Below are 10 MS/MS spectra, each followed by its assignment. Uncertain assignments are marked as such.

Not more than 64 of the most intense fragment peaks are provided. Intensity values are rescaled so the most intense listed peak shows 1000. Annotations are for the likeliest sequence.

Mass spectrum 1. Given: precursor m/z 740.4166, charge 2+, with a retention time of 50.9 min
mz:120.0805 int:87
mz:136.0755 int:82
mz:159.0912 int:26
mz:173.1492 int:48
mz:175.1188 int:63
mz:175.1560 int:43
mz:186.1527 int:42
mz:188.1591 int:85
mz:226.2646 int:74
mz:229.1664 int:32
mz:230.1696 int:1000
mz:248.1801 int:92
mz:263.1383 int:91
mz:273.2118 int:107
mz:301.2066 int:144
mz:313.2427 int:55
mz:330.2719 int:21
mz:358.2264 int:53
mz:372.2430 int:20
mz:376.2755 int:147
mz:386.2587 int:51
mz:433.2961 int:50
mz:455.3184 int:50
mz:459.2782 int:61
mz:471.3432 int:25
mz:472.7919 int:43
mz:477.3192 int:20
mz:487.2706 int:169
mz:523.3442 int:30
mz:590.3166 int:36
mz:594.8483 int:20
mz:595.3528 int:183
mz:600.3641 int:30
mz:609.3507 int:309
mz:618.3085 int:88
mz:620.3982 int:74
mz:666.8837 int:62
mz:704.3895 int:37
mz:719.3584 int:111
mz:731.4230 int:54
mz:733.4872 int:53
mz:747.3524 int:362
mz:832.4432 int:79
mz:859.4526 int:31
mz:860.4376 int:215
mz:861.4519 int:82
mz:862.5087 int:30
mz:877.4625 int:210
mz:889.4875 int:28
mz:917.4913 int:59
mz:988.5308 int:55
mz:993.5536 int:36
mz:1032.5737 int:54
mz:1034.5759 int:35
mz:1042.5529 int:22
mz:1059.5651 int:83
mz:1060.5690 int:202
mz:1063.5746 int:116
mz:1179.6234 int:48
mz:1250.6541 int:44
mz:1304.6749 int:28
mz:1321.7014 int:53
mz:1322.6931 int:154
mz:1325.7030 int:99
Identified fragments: 263.1383 y2 +PF | 620.3982 y3 +K(tmt) | 993.5536 y6 +MEL | 1179.6234 y8 +GE | 590.3166 y8²⁺ | 301.2066 b1 +(tmt)-A | 358.2264 b2 +G | 487.2706 b3 +E | 618.3085 b4 +M | 747.3524 b5 +E | 860.4376 b6 +L | 609.3507 b7²⁺ +K(tmt) | 273.2118 a1 | 459.2782 a3 | 719.3584 a5 | 832.4432 a6 | 120.0805 imm F | 230.1696 tag ion
Call: (tmt)-AGEMELK(tmt)PF, 0.99
Formula: C62[13C]8H112N12[15N]2O18S
Intensity explained: 51%
Specificity: one end was not made by the enzyme
Order not shown by the fragments: P8-F9

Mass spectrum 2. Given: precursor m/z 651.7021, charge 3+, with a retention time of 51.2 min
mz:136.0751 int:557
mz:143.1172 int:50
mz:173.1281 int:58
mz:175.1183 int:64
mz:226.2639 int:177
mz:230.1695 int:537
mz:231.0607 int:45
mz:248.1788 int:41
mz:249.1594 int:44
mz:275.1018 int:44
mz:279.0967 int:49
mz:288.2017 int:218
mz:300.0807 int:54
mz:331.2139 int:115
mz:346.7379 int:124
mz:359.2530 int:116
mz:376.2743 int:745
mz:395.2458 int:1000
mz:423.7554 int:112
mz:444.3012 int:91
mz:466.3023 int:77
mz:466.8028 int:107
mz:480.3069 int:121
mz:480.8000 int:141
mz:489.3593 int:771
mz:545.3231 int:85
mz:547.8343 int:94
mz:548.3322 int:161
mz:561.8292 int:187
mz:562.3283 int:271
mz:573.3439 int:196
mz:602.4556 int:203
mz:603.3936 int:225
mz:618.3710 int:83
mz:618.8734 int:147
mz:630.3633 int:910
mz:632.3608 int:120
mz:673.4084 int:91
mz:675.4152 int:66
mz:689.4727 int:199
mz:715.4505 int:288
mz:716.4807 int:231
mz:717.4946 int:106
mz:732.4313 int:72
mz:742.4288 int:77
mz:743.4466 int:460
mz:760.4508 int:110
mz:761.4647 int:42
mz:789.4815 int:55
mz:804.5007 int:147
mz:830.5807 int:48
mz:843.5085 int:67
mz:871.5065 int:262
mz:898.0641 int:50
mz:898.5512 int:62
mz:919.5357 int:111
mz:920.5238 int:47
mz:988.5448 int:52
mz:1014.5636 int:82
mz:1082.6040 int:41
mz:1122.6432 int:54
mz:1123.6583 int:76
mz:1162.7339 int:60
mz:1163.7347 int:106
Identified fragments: 376.2743 y1 +K(tmt) | 489.3593 y2 +L | 689.4727 y4 +SI | 804.5007 y5 +N(deam) | 919.5357 y6 +D | 331.2139 b1 +(tmt)-T | 444.3012 b2 +L | 573.3439 b3 +E | 630.3633 b4 +G | 743.4466 b5 +I | 871.5065 b6 +Q | 359.2530 y1-NH3 | 715.4505 a5 | 843.5085 a6 | 231.0607 internal-DN(deam) | 279.0967 internal-YD | 136.0751 imm Y | 230.1695 tag ion
Call: (tmt)-TLEGIQYDN(deam)SILK(tmt), 0.99
Formula: C82[13C]8H147N17[15N]2O28
Intensity explained: 51%
Order not shown by the fragments: S10-I11

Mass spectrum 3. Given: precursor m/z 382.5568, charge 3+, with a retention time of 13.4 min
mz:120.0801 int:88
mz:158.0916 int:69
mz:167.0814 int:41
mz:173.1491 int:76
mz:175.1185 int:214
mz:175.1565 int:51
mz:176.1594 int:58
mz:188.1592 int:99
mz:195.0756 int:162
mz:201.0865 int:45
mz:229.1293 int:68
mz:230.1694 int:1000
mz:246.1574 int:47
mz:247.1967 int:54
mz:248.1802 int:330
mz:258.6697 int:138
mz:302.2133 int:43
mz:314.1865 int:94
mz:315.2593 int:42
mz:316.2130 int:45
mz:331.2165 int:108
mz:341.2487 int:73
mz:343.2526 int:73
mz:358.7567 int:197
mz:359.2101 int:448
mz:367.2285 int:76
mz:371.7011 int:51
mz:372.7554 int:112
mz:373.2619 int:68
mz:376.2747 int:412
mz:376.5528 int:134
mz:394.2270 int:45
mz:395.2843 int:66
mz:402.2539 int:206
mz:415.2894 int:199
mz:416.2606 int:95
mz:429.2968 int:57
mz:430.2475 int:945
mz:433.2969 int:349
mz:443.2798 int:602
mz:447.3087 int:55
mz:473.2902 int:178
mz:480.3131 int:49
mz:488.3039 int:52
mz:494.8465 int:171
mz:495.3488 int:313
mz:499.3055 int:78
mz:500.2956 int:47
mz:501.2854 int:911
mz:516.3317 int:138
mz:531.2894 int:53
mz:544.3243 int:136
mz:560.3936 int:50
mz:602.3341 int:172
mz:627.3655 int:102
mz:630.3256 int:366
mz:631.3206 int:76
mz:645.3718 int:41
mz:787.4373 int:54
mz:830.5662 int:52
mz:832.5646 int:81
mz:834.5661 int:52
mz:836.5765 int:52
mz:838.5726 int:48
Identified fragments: 376.2747 y1 +K(tmt) | 544.3243 y3 +GE(-h2o) | 645.3718 y4 +T | 430.2475 b2 +(tmt)-AE | 501.2854 b3 +A | 602.3341 b4 +T | 627.3655 y4-H2O | 314.1865 y4-H2O²⁺ | 402.2539 a2 | 473.2902 a3 | 376.5528 prec-H2O³⁺ | 230.1694 tag ion
Call: (tmt)-AEATGE(-h2o)K(tmt), 0.80

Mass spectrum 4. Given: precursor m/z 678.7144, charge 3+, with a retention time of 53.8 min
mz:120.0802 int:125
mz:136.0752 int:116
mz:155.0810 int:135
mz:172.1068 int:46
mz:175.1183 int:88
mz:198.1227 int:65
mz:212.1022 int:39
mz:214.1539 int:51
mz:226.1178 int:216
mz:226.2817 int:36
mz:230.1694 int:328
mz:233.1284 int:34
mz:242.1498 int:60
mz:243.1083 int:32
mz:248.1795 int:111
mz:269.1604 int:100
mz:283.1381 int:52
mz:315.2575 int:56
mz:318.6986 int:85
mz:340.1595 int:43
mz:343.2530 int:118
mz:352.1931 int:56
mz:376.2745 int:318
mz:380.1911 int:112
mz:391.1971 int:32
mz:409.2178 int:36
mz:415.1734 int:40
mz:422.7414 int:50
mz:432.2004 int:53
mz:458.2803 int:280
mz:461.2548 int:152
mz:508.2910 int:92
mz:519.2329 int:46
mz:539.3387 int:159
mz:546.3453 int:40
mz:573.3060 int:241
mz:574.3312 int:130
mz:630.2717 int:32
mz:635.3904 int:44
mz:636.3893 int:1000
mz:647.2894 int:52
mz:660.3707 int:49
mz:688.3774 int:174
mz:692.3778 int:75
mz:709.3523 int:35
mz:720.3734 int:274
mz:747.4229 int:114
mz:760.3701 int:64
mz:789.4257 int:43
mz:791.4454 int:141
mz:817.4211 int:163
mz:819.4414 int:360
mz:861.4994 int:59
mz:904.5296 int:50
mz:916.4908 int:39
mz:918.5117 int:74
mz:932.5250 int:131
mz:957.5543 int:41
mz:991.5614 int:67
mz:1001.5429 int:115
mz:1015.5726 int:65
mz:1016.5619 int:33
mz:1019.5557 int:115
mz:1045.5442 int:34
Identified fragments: 376.2745 y1 +K(tmt) | 539.3387 y2 +Y | 636.3893 y3 +P | 318.6986 y3²⁺ | 861.4994 y5 +PQ | 1015.5726 y7 +PG | 508.2910 y7²⁺ | 343.2530 b1 +(tmt)-I | 458.2803 b2 +N(deam) | 573.3060 b3 +D | 720.3734 b4 +F | 819.4414 b5 +V | 932.5250 b6 +L | 1019.5557 b7 +S | 747.4229 y4-NH3 | 422.7414 y5-NH3²⁺ | 1001.5429 b7-H2O | 315.2575 a1 | 692.3778 a4 | 791.4454 a5 | 904.5296 a6 | 991.5614 a7 | 155.0810 internal-PG | 198.1227 internal-PQ-CO | 226.1178 internal-PQ | 283.1381 internal-GPQ | 380.1911 internal-PGPQ | 120.0802 imm F | 136.0752 imm Y | 230.1694 tag ion
Call: (tmt)-IN(deam)DFVLSPGPQPYK(tmt), 0.99
Formula: C90[13C]8H150N18[15N]2O26
Intensity explained: 71%
Order not shown by the fragments: P8-G9, P10-Q11

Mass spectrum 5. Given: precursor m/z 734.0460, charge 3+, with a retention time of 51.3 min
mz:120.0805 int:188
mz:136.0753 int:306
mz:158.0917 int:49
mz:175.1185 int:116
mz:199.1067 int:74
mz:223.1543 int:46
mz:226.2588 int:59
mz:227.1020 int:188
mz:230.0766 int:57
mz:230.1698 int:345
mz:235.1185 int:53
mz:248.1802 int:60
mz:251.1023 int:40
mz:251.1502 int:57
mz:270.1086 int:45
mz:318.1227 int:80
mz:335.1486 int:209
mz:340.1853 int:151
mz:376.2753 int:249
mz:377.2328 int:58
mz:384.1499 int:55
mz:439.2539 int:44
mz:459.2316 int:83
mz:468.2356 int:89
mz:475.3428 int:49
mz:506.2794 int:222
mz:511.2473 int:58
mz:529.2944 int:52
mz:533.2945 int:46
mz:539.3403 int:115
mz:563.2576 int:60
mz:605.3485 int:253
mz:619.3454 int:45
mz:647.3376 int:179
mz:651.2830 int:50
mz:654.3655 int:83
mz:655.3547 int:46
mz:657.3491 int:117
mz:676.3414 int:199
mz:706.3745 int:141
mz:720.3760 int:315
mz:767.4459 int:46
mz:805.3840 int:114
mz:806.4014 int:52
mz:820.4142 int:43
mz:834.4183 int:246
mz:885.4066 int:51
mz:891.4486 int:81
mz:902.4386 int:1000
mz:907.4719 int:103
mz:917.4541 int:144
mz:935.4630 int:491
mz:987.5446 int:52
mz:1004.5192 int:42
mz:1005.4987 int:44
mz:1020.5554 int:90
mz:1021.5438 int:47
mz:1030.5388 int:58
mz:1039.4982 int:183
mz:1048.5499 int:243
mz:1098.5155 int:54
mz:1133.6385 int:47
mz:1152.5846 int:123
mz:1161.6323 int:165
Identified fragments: 175.1185 y1 +R | 335.1486 y2 +C(cam) | 563.2576 y4 +VE | 676.3414 y5 +I | 805.3840 y6 +E | 902.4386 y7 +P | 1039.4982 y8 +H | 1152.5846 y9 +L | 506.2794 b2 +(tmt)-FE | 605.3485 b3 +V | 720.3760 b4 +N(deam) | 834.4183 b5 +N | 935.4630 b6 +T | 1048.5499 b7 +I | 1161.6323 b8 +L | 158.0917 y1-NH3 | 318.1227 y2-NH3 | 885.4066 y7-NH3 | 511.2473 y8-H2O²⁺ | 917.4541 b6-H2O | 1030.5388 b7-H2O | 907.4719 a6 | 1020.5554 a7 | 1133.6385 a8 | 199.1067 internal-PE-CO | 223.1543 internal-LH-CO | 227.1020 internal-PE | 230.0766 internal-N(deam)N | 235.1185 internal-HP | 251.1502 internal-LH | 340.1853 internal-PEI | 439.2539 internal-PEIV | 120.0805 imm F | 230.1698 tag ion
Call: (tmt)-FEVN(deam)NTILHPEIVEC(cam)R, 0.95
Formula: C94[13C]4H155N24[15N]O30S
Intensity explained: 71%
Order not shown by the fragments: F1-E2, V13-E14

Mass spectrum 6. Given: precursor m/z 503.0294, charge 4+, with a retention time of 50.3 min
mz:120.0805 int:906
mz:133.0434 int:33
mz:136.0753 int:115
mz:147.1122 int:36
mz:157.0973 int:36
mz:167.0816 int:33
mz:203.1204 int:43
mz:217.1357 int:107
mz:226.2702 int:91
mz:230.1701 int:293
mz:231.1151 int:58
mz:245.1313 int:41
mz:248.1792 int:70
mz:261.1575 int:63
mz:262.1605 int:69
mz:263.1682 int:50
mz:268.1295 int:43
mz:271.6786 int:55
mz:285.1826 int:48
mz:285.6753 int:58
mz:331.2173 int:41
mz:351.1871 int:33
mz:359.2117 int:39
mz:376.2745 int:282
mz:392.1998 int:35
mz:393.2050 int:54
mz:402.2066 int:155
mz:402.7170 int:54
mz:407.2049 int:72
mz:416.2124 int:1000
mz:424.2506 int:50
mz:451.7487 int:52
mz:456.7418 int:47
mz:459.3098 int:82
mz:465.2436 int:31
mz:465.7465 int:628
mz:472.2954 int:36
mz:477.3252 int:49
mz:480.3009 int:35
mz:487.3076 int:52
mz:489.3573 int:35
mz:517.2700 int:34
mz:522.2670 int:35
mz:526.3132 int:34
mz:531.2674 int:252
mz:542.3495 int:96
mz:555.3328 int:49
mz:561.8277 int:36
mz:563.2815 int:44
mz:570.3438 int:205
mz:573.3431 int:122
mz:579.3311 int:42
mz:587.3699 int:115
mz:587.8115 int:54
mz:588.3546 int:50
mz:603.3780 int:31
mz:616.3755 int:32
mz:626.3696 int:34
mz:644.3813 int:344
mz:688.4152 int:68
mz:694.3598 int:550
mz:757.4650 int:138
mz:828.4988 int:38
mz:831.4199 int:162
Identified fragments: 376.2745 y1 +K(tmt) | 459.3098 y2 +T(-h2o) | 587.3699 y3 +Q | 688.4152 y4 +T | 331.2173 b1 +(tmt)-T | 579.3311 b3 +FT | 694.3598 b4 +D | 831.4199 b5 +H | 416.2124 b5²⁺ | 465.7465 b6²⁺ +V | 531.2674 b7²⁺ +M | 587.8115 b8²⁺ +L | 570.3438 y3-NH3 | 285.1826 y3-H2O²⁺ | 285.6753 y3-NH3²⁺ | 407.2049 b5-H2O²⁺ | 456.7418 b6-H2O²⁺ | 522.2670 b7-H2O²⁺ | 203.1204 internal-VM-CO | 217.1357 internal-ML-CO | 231.1151 internal-VM | 245.1313 internal-ML | 261.1575 internal-LF | 392.1998 internal-MLF | 120.0805 imm F | 230.1701 tag ion
Call: (tmt)-TFTDHVMLFTQT(-h2o)K(tmt), 0.55; or (tmt)-TFTDHVMLFT(-h2o)QTK(tmt), 0.35
The doubt is over which residue is modified.

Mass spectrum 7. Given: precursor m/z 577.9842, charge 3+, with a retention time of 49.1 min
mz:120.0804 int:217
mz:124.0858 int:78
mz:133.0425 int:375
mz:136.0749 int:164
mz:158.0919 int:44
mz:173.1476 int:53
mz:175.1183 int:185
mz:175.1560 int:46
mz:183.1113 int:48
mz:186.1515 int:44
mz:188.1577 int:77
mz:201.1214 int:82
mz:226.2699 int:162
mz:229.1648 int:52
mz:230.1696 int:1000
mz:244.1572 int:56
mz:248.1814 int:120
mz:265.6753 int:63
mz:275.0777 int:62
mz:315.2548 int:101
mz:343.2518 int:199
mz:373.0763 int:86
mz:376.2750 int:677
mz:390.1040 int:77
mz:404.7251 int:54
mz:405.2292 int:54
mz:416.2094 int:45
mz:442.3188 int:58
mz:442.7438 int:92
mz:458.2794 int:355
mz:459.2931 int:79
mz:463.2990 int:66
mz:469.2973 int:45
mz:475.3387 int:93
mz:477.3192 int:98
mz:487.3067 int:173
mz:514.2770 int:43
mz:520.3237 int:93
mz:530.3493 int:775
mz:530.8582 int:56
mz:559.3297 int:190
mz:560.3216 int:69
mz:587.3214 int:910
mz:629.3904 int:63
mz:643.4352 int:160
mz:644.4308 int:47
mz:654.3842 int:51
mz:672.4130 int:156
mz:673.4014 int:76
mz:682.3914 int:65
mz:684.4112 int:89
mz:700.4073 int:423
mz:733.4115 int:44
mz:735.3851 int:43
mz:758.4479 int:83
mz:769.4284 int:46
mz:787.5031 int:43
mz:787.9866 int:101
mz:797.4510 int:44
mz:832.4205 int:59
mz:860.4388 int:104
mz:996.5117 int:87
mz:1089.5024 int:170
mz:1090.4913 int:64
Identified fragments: 376.2750 y1 +K(tmt) | 530.3493 y3 +AT(-h2o) | 265.6753 y3²⁺ | 643.4352 y4 +I | 758.4479 y5 +D | 343.2518 b1 +(tmt)-L | 458.2794 b2 +D | 587.3214 b3 +E | 700.4073 b4 +L | 860.4388 b5 +C(cam) | 1089.5024 b7 +ND | 682.3914 b4-H2O | 315.2548 a1 | 559.3297 a3 | 672.4130 a4 | 275.0777 internal-C(cam)N | 390.1040 internal-C(cam)ND | 133.0425 imm C(cam) | 230.1696 tag ion
Call: (tmt)-LDELC(cam)NDIAT(-h2o)K(tmt), 0.70

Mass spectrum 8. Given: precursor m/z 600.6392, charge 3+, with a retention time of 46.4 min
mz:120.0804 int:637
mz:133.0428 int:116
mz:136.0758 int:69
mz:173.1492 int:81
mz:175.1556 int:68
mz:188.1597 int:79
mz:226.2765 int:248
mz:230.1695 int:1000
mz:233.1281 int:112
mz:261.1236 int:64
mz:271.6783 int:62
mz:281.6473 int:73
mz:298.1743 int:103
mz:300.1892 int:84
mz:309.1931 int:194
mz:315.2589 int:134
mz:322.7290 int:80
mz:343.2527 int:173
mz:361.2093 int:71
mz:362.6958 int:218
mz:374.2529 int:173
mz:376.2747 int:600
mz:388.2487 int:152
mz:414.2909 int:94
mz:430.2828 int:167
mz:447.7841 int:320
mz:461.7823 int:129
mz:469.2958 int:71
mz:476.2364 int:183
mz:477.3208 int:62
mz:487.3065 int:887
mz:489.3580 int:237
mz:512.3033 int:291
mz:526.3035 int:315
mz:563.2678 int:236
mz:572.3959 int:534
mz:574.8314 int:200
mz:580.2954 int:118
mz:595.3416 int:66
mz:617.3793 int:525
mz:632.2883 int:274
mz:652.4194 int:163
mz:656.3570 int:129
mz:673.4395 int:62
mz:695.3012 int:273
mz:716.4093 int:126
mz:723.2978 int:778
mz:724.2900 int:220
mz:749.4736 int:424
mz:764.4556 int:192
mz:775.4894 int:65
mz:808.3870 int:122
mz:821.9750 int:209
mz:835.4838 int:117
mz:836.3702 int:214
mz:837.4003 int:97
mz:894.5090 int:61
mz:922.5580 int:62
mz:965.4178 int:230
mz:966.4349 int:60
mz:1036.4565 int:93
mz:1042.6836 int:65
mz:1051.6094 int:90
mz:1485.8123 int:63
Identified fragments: 376.2747 y1 +K(tmt) | 477.3208 y2 +T | 617.3793 y4 +GT(-h2o) | 309.1931 y4²⁺ | 835.4838 y6 +AF | 361.2093 b1 +(tmt)-M | 476.2364 b2 +D | 563.2678 b3 +S | 723.2978 b4 +C(cam) | 965.4178 b6 +IE | 1036.4565 b7 +A | 271.6783 y3-H2O²⁺ | 300.1892 y4-H2O²⁺ | 695.3012 a4 | 120.0804 imm F | 133.0428 imm C(cam) | 230.1695 tag ion
Call: (tmt)-MDSC(cam)IEAFGT(-h2o)TK(tmt), 0.85
Formula: C72[13C]8H128N16[15N]2O24S2
Intensity explained: 40%
Order not shown by the fragments: I5-E6, G9-T10

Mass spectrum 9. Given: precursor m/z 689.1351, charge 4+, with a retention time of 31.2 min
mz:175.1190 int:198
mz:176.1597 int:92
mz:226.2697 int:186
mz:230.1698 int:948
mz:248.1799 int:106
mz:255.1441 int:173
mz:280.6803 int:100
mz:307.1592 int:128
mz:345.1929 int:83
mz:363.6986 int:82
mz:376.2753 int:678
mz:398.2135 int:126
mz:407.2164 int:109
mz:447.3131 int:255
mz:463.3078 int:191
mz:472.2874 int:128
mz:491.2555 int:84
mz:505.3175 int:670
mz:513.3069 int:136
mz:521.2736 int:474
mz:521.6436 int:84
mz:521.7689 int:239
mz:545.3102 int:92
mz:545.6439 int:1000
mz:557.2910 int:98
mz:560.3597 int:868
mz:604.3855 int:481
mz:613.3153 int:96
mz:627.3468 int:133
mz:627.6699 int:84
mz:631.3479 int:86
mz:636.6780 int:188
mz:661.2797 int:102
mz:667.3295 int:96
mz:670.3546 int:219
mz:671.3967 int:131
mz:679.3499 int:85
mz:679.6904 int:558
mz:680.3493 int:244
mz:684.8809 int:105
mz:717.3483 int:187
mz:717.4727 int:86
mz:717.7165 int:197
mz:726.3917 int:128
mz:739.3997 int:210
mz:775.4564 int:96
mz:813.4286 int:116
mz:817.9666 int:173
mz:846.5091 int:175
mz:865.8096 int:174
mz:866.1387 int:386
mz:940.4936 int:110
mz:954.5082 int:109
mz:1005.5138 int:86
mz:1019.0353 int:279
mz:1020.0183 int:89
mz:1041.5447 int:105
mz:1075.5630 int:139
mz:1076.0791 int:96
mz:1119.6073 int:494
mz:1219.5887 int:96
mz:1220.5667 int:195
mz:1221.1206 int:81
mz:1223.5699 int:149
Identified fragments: 376.2753 y1 +K(tmt) | 505.3175 y2 +E | 604.3855 y3 +V | 717.4727 y4 +L | 846.5091 y5 +E | 1119.6073 y8 +GSE | 817.9666 b8²⁺ | 545.6439 b8³⁺ | 954.5082 b11²⁺ +GSE | 636.6780 b11³⁺ | 1019.0353 b12²⁺ +E | 679.6904 b12³⁺ | 1075.5630 b13²⁺ +L | 684.8809 prec-NH3⁴⁺ | 230.1698 tag ion
Call: (tmt)-K(tmt)TSEEEK(tmt)N(deam)GSEELVEK(tmt), 0.80

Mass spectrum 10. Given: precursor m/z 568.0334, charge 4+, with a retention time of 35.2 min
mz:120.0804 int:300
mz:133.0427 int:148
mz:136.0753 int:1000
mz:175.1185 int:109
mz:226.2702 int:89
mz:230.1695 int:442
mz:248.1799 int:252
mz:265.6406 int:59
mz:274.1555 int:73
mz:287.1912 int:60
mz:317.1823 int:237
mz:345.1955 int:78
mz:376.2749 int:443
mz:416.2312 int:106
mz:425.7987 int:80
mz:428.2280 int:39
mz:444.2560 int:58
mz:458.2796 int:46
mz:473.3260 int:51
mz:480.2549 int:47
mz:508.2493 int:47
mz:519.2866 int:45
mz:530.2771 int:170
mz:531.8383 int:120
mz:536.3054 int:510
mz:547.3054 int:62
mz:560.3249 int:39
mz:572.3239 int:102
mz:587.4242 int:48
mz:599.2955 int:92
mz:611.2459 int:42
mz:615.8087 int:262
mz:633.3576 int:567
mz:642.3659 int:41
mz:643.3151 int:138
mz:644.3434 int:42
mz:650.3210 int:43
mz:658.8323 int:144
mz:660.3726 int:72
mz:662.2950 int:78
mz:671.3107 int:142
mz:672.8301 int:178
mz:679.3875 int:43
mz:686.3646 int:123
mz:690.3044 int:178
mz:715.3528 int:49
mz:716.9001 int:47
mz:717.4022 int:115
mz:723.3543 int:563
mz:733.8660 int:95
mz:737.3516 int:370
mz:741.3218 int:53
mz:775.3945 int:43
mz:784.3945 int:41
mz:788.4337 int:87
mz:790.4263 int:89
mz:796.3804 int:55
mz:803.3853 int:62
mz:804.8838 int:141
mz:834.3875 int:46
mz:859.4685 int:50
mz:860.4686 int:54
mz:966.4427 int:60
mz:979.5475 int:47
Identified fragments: no assignments
Call: no reliable match

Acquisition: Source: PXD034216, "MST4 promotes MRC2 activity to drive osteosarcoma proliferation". Origin (species): Homo sapiens. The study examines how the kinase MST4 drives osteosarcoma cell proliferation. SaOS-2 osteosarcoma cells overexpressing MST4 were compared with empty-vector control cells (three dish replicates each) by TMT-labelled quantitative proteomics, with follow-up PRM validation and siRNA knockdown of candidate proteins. The sample: strain: SaOS-2; material: osteosarcoma cells; tmt mix: MST4 overexpression and empty vector control, three replicates each. Protease for the digest: trypsin. Spectra were recorded on Orbitrap Fusion using HCD fragmentation.